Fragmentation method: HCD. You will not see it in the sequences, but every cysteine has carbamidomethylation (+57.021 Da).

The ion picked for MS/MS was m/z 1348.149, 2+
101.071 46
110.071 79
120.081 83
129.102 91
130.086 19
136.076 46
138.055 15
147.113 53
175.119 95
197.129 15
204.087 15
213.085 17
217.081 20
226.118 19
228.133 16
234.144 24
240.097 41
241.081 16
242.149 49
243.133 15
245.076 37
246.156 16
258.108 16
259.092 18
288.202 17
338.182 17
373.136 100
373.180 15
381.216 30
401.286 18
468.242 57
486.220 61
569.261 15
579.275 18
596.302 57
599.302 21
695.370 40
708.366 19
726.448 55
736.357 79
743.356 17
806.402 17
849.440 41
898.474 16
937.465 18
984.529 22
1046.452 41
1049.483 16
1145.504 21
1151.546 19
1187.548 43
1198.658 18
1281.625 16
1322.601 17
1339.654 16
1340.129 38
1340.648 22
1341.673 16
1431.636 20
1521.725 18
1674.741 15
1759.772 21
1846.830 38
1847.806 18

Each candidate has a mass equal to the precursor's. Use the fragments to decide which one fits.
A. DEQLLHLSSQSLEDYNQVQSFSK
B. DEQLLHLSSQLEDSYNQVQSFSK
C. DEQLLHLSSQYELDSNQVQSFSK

Chosen: B (DEQLLHLSSQLEDSYNQVQSFSK). Matching the b and y ions to the spectrum gives 14 for A, 16 for B and 14 for C.

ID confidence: 99%
Ion assignments:
y1	147.113
y2	234.144
y3	381.216
y4	468.242
y5	596.302
y6	695.370
y8	937.465
y10	1187.548
y12	1431.636
y16	1846.830
b2	245.076
b3	373.136
b4	486.220
b5	599.302
b6	736.357
b7	849.440
y1-18	129.102
y1-17	130.086
y5-17	579.275
y7-17	806.402
y22-18(2+)	1281.625
a2	217.081
a6	708.366
parent-17(2+)	1339.654
QV internal	228.133
EQ-18 internal	240.097
QL internal	242.149
LE internal	243.133
EQ internal	258.108
HLS internal	338.182
Q immonium	101.071
H immonium	110.071
F immonium	120.081
Y immonium	136.076